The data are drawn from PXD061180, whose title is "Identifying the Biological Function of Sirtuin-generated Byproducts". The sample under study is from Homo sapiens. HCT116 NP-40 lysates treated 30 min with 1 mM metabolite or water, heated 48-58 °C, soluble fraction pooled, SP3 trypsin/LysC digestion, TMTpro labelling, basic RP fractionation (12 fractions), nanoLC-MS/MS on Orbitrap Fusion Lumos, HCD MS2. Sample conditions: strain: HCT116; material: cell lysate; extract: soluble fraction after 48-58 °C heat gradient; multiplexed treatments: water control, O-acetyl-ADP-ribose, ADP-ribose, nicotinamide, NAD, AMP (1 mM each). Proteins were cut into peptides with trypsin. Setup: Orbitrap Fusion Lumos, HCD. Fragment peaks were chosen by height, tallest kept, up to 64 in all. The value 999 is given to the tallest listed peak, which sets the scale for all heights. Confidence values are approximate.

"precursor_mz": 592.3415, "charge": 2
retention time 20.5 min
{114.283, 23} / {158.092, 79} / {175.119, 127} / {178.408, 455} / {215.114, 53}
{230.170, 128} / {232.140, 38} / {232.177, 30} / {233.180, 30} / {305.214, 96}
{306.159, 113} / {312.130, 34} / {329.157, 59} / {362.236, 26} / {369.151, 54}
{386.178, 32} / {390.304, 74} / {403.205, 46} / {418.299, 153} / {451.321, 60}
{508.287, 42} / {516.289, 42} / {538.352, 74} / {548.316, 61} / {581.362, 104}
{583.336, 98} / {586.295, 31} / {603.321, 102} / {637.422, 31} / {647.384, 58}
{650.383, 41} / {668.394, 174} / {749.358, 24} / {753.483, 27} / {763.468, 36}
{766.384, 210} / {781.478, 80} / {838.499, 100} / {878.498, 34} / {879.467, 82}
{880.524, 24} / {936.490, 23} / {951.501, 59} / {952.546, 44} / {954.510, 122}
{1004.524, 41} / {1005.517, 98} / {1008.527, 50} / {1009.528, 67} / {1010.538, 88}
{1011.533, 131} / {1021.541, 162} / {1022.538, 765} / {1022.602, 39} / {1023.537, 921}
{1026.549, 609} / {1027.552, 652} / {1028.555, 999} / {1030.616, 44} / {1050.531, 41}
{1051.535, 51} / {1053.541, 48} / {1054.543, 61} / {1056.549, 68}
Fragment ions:
y1 +R	175.119
y2 +G	232.140
y4 +GN	403.205
y5 +L	516.289
y6 +S	603.321
y7 +Y	766.384
b1 +[+304.2071]-L	418.299
b2 +Y	581.362
b3 +S	668.394
b4 +L	781.478
b5 +G	838.499
b6 +N	952.546
y1-NH3	158.092
y2-NH3	215.114
y3-NH3	329.157
y4-NH3	386.178
y6-NH3	586.295
y7-NH3	749.358
b3-H2O	650.383
b4-H2O	763.468
a1	390.304
a4	753.483
precursor-H2O++	583.336
intact tag	305.214
Possible sequences:
#1 [+304.2071]-LYSLGNGR (prob. 99%)
Theoretical neutral mass: 1182.6682 Da
Matched intensity: 22%
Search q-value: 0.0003
Neutral mass: 1182.668 Da
Residues the ladder does not order: none